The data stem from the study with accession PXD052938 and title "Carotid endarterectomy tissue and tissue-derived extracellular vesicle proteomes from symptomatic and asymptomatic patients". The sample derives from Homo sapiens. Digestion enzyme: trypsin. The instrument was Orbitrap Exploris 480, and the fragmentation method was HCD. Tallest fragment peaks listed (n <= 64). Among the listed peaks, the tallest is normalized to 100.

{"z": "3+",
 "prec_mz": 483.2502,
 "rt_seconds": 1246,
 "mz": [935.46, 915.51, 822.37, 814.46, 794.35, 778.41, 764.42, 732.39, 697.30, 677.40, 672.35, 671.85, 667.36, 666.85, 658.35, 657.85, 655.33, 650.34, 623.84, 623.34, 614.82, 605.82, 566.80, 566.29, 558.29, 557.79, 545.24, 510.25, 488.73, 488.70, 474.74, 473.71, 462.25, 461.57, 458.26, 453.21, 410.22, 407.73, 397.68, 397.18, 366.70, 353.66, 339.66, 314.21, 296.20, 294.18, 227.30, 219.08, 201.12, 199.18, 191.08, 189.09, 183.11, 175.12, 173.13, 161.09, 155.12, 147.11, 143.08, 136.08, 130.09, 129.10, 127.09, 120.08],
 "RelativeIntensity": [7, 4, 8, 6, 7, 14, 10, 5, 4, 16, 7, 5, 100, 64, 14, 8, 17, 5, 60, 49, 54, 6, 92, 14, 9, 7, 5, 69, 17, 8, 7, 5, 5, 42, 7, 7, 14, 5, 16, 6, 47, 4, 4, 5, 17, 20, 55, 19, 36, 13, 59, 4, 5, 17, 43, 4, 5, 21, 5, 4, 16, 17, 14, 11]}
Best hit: not identified